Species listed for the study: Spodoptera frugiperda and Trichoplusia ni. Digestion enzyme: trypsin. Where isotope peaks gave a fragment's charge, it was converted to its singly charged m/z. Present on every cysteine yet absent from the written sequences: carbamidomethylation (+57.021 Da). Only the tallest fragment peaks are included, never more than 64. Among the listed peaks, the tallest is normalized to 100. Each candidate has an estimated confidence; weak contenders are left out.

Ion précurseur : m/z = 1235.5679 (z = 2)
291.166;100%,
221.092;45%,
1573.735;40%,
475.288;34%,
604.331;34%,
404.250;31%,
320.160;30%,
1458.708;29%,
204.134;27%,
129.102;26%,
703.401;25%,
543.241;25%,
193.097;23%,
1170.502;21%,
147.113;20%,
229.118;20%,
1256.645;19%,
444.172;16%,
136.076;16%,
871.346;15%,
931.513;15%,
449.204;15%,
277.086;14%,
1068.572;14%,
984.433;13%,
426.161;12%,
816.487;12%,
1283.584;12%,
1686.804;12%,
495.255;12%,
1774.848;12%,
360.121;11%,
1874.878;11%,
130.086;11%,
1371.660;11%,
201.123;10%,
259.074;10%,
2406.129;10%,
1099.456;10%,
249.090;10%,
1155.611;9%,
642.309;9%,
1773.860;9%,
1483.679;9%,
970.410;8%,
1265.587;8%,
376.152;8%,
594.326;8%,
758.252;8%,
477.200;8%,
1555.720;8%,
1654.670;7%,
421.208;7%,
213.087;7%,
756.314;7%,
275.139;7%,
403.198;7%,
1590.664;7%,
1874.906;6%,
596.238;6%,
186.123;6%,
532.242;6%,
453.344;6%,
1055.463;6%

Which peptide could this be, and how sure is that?
GYVEM[Oxidation]TSIDSDTSHDIVEAISGK - 0.99

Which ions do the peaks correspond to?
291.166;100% [y3+],
221.092;45% [b2+],
1573.735;40% [y15+],
475.288;34% [y5+],
604.331;34% [y6+],
404.250;31% [y4+],
320.160;30% [b3+],
1458.708;29% [y14+],
204.134;27% [y2+],
129.102;26% [y1-H2O+],
703.401;25% [y7+],
543.241;25% [unknown],
193.097;23% [a2+],
1170.502;21% [unknown],
147.113;20% [y1+],
229.118;20% [int. VE],
1256.645;19% [y12+],
444.172;16% [unknown],
136.076;16% [Y immonium],
871.346;15% [unknown],
931.513;15% [y9+],
449.204;15% [b4+],
277.086;14% [int. EM[Oxidation]],
1068.572;14% [y10+],
984.433;13% [unknown],
426.161;12% [unknown],
816.487;12% [y8+],
1283.584;12% [unknown],
1686.804;12% [y16+],
495.255;12% [unknown],
1774.848;12% [unknown],
360.121;11% [unknown],
1874.878;11% [unknown],
130.086;11% [y1-NH3+],
1371.660;11% [y13+],
201.123;10% [int. SI],
259.074;10% [int. EM[Oxidation]-H2O],
2406.129;10% [unknown],
1099.456;10% [b10+],
249.090;10% [int. M[Oxidation]T],
1155.611;9% [y11+],
642.309;9% [unknown],
1773.860;9% [y17+],
1483.679;9% [unknown],
970.410;8% [unknown],
1265.587;8% [unknown],
376.152;8% [int. VEM[Oxidation]],
594.326;8% [unknown],
758.252;8% [unknown],
477.200;8% [int. VEM[Oxidation]T],
1555.720;8% [y15-H2O+],
1654.670;7% [b15+],
421.208;7% [a4+],
213.087;7% [unknown],
756.314;7% [unknown],
275.139;7% [unknown],
403.198;7% [unknown],
1590.664;7% [b15-CH4SO+],
1874.906;6% [y18+],
596.238;6% [b5+],
186.123;6% [y2-H2O+],
532.242;6% [b5-CH4SO+],
453.344;6% [unknown],
1055.463;6% [unknown]

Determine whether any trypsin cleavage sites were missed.
No, none.

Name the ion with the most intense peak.
Ion y3+ is the peak at m/z 291.166: the last 3 residues (SGK), charge 1+.